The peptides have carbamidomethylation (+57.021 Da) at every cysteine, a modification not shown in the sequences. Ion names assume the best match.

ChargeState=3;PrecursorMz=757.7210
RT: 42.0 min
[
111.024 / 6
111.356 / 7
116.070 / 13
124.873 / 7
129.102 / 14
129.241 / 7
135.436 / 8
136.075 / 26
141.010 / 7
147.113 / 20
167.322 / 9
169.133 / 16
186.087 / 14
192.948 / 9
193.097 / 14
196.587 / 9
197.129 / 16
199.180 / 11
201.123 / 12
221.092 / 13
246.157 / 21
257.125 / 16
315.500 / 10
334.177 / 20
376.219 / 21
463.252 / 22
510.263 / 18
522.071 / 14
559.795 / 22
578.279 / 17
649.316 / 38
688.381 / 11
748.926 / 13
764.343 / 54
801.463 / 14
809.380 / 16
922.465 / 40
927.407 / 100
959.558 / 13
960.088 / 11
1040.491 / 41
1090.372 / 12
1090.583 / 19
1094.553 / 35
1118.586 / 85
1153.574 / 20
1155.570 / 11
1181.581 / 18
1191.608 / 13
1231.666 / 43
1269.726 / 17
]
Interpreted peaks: 147.113 -> y1; 376.219 -> y4; 463.252 -> y5; 578.279 -> y6; 649.316 -> y7; 764.343 -> y8; 927.407 -> y9; 1040.491 -> y10; 1153.574 -> y11; 201.123 -> b2; 809.380 -> b8; 922.465 -> b9; 510.263 -> b10^2; 1118.586 -> b11; 559.795 -> b11^2; 1231.666 -> b12; 129.102 -> y1-H2O; 169.133 -> PV-CO internal; 197.129 -> PV internal; 136.075 -> immonium Y
Matches:
#1 LSE(+14.02)SPSHGLPVILYDADSTGAK (likely)
Measured neutral mass: 2270.141 Da

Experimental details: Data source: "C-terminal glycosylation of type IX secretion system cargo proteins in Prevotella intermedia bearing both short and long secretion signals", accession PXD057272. Species: Prevotella intermedia ATCC 25611 = DSM 20706. Anaerobic culture 24 h; membrane, vesicle and culture fluid fractions; partial TFMS deglycosylation; SDS-PAGE into 12 gel segments, in-gel trypsin digestion; nanoLC-MS/MS on Orbitrap Fusion Lumos with FAIMS (-25/-45 V), HCD and targeted CID. Recorded for this sample: strain: ATCC 25611; medium: brain-heart infusion and tryptic soy broth with hemin, vitamin K and cysteine; time: 24 h growth. The proteins were cleaved with trypsin. The mass spectrometer used for acquisition was Orbitrap Fusion Lumos.